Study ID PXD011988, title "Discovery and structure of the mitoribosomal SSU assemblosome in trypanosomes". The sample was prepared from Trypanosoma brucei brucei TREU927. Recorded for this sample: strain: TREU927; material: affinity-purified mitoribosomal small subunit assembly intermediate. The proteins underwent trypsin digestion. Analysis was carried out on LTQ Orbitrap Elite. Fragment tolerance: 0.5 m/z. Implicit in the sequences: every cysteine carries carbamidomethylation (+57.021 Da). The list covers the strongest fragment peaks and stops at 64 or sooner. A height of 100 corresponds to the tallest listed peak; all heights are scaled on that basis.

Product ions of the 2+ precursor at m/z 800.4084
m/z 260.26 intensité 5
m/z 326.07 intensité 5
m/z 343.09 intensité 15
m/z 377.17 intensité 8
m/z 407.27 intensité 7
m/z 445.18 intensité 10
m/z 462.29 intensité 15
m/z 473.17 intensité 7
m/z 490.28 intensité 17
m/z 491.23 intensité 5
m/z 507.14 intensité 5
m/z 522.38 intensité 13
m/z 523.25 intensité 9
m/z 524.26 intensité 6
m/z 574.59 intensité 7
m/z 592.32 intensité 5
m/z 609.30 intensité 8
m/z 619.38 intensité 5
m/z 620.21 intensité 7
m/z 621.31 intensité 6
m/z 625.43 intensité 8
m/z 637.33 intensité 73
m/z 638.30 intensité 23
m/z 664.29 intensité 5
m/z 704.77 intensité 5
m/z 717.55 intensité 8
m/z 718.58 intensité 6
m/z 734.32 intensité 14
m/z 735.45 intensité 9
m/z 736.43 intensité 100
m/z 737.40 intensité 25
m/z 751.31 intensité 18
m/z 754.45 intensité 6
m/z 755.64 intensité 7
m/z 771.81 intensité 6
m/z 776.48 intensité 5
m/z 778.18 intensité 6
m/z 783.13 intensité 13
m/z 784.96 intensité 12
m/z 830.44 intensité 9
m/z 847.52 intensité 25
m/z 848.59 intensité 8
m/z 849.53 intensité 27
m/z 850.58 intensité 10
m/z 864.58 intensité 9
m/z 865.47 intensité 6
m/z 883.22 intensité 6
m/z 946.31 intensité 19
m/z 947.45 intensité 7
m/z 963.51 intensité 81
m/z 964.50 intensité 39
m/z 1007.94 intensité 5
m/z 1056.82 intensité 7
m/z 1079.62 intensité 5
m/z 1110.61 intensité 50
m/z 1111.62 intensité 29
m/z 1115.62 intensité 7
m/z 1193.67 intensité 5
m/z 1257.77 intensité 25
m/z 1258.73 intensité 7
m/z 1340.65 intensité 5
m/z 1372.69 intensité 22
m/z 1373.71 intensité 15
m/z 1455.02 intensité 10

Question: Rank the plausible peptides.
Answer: LNDFFNIVDDFLK [0.99]

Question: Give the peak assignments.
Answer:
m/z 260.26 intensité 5 [y2]
m/z 326.07 intensité 5 [b3-17]
m/z 343.09 intensité 15 [b3]
m/z 377.17 intensité 8 [unknown]
m/z 407.27 intensité 7 [y3]
m/z 445.18 intensité 10 [unknown]
m/z 462.29 intensité 15 [a4]
m/z 473.17 intensité 7 [b4-17]
m/z 490.28 intensité 17 [b4]
m/z 491.23 intensité 5 [b4 isotope]
m/z 507.14 intensité 5 [unknown]
m/z 522.38 intensité 13 [y4]
m/z 523.25 intensité 9 [unknown]
m/z 524.26 intensité 6 [unknown]
m/z 574.59 intensité 7 [unknown]
m/z 592.32 intensité 5 [unknown]
m/z 609.30 intensité 8 [a5]
m/z 619.38 intensité 5 [unknown]
m/z 620.21 intensité 7 [unknown]
m/z 621.31 intensité 6 [unknown]
m/z 625.43 intensité 8 [unknown]
m/z 637.33 intensité 73 [y5 or b5]
m/z 638.30 intensité 23 [unknown]
m/z 664.29 intensité 5 [unknown]
m/z 704.77 intensité 5 [unknown]
m/z 717.55 intensité 8 [unknown]
m/z 718.58 intensité 6 [unknown]
m/z 734.32 intensité 14 [b6-17]
m/z 735.45 intensité 9 [b6-17 isotope]
m/z 736.43 intensité 100 [y6]
m/z 737.40 intensité 25 [y6 isotope]
m/z 751.31 intensité 18 [b6]
m/z 754.45 intensité 6 [unknown]
m/z 755.64 intensité 7 [unknown]
m/z 771.81 intensité 6 [unknown]
m/z 776.48 intensité 5 [unknown]
m/z 778.18 intensité 6 [unknown]
m/z 783.13 intensité 13 [unknown]
m/z 784.96 intensité 12 [unknown]
m/z 830.44 intensité 9 [unknown]
m/z 847.52 intensité 25 [b7-17]
m/z 848.59 intensité 8 [b7-17 isotope]
m/z 849.53 intensité 27 [y7]
m/z 850.58 intensité 10 [y7 isotope]
m/z 864.58 intensité 9 [b7]
m/z 865.47 intensité 6 [b7 isotope]
m/z 883.22 intensité 6 [unknown]
m/z 946.31 intensité 19 [unknown]
m/z 947.45 intensité 7 [unknown]
m/z 963.51 intensité 81 [y8]
m/z 964.50 intensité 39 [y8 isotope]
m/z 1007.94 intensité 5 [unknown]
m/z 1056.82 intensité 7 [unknown]
m/z 1079.62 intensité 5 [unknown]
m/z 1110.61 intensité 50 [y9]
m/z 1111.62 intensité 29 [y9 isotope]
m/z 1115.62 intensité 7 [unknown]
m/z 1193.67 intensité 5 [b10]
m/z 1257.77 intensité 25 [y10]
m/z 1258.73 intensité 7 [y10 isotope]
m/z 1340.65 intensité 5 [b11]
m/z 1372.69 intensité 22 [y11]
m/z 1373.71 intensité 15 [y11 isotope]
m/z 1455.02 intensité 10 [unknown]

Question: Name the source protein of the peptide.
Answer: Uncharacterized protein (Tb04.2L9.1000, Q581S0), residues 7 to 19.

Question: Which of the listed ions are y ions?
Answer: y2, y3, y4, y6, y7, y8, y9, y10 and y11.